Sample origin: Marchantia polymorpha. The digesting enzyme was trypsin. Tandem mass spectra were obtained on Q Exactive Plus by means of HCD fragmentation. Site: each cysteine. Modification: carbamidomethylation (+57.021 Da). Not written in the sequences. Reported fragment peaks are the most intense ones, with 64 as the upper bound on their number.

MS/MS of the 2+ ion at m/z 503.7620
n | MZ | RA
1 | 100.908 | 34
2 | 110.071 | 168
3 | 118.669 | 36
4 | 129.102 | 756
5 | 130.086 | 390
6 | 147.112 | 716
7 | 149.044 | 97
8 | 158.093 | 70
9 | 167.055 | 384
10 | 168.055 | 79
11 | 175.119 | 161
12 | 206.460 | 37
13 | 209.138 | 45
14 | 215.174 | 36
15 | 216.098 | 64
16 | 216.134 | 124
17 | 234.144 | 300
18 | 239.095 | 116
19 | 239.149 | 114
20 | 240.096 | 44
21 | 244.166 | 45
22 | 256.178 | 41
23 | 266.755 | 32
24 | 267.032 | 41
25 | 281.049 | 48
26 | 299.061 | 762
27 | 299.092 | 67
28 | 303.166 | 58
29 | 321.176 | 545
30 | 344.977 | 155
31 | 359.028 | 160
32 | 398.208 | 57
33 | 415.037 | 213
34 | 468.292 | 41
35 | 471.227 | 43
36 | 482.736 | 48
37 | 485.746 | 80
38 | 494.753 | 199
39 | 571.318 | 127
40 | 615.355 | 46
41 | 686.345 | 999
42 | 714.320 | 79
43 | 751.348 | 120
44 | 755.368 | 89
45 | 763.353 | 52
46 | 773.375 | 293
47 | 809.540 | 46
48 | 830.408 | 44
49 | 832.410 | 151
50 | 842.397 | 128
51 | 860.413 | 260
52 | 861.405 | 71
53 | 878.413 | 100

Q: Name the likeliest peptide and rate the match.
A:
#1 VRDSLDSSK (0.99)

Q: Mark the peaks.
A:
686.345: b6
129.102: y1-H2O
147.112: y1
321.176: y3
130.086: y1-NH3
234.144: y2
773.375: b7
860.413: b8
494.753: parent-H2O++
832.410: a8
842.397: b8-H2O
571.318: b5
216.134: y2-H2O
751.348: y7
239.149: b2-NH3
755.368: b7-H2O
303.166: y3-H2O
256.178: b2

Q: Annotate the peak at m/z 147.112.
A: The ion y1 accounts for m/z 147.112: the last residue (K), charge 1+.

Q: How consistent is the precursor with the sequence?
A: +0.4 ppm, based on a calculated m/z of 503.7618.

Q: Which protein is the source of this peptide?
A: Tyrosinase copper-binding domain-containing protein (AXG93_2278s1620, A0A176WHM5), residues 506 to 514 (other genes whose proteins hold it: 10).